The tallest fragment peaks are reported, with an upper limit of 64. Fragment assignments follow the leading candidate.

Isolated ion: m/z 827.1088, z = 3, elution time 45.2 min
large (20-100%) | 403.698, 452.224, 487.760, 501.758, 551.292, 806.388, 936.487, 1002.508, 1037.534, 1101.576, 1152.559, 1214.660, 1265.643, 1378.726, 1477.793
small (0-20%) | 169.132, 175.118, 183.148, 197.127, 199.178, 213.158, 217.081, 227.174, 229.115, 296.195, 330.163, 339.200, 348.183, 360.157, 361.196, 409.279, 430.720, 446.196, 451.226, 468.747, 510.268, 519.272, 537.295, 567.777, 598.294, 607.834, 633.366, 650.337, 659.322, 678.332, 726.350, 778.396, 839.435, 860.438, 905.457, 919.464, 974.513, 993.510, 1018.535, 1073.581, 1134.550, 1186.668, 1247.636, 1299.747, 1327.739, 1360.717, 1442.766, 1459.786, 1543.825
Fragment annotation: y1 at 175.118; y3 at 451.226; y4 at 598.294; y5 at 726.350; y6 at 839.435; y7 at 936.487; y7^2+ at 468.747; y8 at 1037.534; y8^2+ at 519.272; y9 at 1152.559; y10 at 1265.643; y11 at 1378.726; y12 at 1477.793; b3 at 361.196; b6 at 678.332; b7 at 806.388; b7^2+ at 403.698; b8^2+ at 452.224; b9 at 1002.508; b9^2+ at 501.758; b10 at 1101.576; b10^2+ at 551.292; b11 at 1214.660; b11^2+ at 607.834; b12 at 1327.739; b13 at 1442.766; b14 at 1543.825; y7-17 at 919.464; y8-18^2+ at 510.268; y9-18 at 1134.550; y9-18^2+ at 567.777; y10-18 at 1247.636; y11-18 at 1360.717; y12-18 at 1459.786; y16-17^2+ at 974.513; a6 at 650.337; a7 at 778.396; a10 at 1073.581; a11 at 1186.668; a12 at 1299.747; internal PV-28 at 169.132; internal PV at 197.127; internal LI-28 at 199.178; internal VL at 213.158; internal DT at 217.081; internal LI at 227.174; internal ID at 229.115; internal PVV at 296.195; internal IDT at 330.163; internal PLQ at 339.200; internal PVVL at 409.279
Top candidate: FGRPGYQPVVLIDTPLQFFER
Chance of being right: 99%
Precursor mass error: -0.6 ppm; Matched intensity: 93%; Cleavages seen: 15 of 20; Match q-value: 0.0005; Observed mass: 2478.305 Da; Residues the ladder does not order: F1-R3, P4-Y6, F19-E20

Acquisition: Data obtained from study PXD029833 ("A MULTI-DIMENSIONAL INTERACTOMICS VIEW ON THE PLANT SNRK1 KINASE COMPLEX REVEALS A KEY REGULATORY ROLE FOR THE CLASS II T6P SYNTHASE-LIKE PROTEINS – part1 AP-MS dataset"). This one is from Arabidopsis thaliana. Digestion of the proteins employed trypsin.